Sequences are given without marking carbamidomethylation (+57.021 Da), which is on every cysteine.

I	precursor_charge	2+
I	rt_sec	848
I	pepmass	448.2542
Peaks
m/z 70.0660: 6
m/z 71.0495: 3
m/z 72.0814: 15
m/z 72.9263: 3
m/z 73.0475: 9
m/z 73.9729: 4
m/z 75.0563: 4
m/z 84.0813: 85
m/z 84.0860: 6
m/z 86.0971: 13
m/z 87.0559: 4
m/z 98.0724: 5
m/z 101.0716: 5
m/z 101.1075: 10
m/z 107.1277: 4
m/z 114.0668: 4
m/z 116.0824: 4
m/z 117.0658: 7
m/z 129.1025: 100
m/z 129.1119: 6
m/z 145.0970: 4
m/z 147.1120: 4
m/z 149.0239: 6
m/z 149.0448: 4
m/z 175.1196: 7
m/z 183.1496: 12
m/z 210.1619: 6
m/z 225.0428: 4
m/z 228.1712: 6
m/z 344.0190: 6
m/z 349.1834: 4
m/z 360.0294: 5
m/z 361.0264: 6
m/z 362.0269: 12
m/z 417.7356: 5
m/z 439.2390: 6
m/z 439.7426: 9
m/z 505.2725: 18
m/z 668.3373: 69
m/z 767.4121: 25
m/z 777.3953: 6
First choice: KVYGVSSR (99%)
Theoretical neutral mass: 894.4923 Da
Error: +1.7 ppm
Backbone bonds with an ion: 5 of 7
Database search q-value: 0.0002
From protein: Oxidoreductase, NAD-binding domain protein (ANACAC_03606, B0MJ01)
Protein positions: 28-35
Species: Anaerostipes caccae
Order not fixed by the main ion series: G4-V5
Peak annotations: 72.08 [immonium V], 84.08 [immonium K-NH3], 101.11 [a1], 175.12 [y1], 210.16 [b2-H2O], 228.17 [b2], 349.18 [y3], 439.74 [precursor-NH3²⁺], 505.27 [y5], 668.34 [y6], 767.41 [y7]

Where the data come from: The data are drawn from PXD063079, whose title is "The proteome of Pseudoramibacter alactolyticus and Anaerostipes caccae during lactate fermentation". Species in the dataset: Anaerostipes caccae and Pseudoramibacter alactolyticus. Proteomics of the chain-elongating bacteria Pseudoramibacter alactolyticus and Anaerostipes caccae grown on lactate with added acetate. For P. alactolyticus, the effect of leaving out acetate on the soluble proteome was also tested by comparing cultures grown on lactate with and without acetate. The sample: material: cells; time: mid-exponential phase. Proteins were digested with trypsin. For these measurements the instrument was Q Exactive and fragmentation was done by HCD.